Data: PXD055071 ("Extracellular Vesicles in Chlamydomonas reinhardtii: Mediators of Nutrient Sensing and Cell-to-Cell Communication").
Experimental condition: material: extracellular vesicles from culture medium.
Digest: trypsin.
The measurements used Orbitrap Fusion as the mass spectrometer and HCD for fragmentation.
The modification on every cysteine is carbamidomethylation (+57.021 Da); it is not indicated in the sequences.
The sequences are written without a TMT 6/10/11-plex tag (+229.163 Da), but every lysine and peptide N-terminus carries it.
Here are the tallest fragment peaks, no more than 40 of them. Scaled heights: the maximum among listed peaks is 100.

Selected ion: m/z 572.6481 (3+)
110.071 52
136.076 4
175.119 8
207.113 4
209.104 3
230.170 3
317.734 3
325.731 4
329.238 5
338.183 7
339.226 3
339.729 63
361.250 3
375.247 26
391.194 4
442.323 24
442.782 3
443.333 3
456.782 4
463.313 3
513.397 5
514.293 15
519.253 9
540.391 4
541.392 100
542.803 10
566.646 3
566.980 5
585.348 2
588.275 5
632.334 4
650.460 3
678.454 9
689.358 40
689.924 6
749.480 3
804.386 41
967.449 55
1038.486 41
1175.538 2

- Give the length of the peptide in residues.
  Peptide length = 13 residues.

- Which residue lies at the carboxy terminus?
  Arginine, written R.

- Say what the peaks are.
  {"y1 +R": 175.119, "y3 +SE": 391.194, "y4 +Q": 519.253, "y5 +I": 632.334, "y6 +G": 689.358, "y7 +N(deam)": 804.386, "y8 +Y": 967.449, "y9 +A": 1038.486, "y10 +H": 1175.538, "y10^2": 588.275, "b1 +V": 329.238, "b2 +L": 442.323, "b3 +V": 541.392, "b4 +H": 678.454, "b4^2": 339.729, "b5^2 +A": 375.247, "b6^2 +Y": 456.782, "b7^2 +N(deam)": 514.293, "b8^2 +G": 542.803, "a3": 513.397, "a4": 650.460, "prec-H2O^3": 566.646, "internal HA": 209.104, "imm. H": 110.071, "imm. Y": 136.076, "whole tag": 230.170, "prec-H2O^3 13C": 566.980}

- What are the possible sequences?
  VLVHAYN(deam)GIQSER (near certain, 99%)

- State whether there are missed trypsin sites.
  None.

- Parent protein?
  Autolysin (P31178), residues 541 to 553; the same sequence is also encoded elsewhere (other genes: 2).